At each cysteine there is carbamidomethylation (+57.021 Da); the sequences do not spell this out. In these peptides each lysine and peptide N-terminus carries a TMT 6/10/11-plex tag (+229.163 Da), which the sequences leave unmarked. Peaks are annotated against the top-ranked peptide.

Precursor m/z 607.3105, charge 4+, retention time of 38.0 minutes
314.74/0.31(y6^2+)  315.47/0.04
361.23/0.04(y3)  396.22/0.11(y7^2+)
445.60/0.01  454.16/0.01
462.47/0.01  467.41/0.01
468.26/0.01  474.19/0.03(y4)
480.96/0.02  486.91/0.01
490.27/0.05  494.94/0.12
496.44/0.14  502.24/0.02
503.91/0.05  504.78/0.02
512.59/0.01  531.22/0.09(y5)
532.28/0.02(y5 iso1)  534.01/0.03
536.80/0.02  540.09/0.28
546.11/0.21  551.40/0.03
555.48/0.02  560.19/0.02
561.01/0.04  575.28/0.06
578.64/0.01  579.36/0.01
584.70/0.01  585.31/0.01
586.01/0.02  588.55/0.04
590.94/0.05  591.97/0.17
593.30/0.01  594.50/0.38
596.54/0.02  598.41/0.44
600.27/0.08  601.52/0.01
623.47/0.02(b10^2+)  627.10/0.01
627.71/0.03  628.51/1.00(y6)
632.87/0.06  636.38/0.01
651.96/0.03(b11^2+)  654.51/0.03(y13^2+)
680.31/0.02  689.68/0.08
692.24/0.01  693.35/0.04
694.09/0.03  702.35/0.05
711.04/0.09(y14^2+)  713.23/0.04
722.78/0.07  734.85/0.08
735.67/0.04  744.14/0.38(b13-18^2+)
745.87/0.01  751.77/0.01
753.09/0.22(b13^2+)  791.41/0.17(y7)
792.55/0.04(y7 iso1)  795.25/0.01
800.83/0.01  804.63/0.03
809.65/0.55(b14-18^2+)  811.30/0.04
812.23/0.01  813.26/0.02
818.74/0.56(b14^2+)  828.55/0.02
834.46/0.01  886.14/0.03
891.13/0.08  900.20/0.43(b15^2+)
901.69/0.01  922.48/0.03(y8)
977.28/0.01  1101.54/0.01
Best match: DLYANTVLS(-18.01)GGTTMYPGIADR
Conf.: tentative
Next best: DLYANT(-18.01)VLSGGTTMYPGIADR (speculative); D(-18.01)LYANTVLSGGTTMYPGIADR (speculative)
The site of the modification is ambiguous.
Precursor neutral mass: 2425.213 Da

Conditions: The material is from Homo sapiens. Sample conditions: material: cell line lysate. Proteins were digested with trypsin. Fragmentation was carried out by CID, with Orbitrap Fusion as the instrument. Fragment tolerance: 0.5 m/z.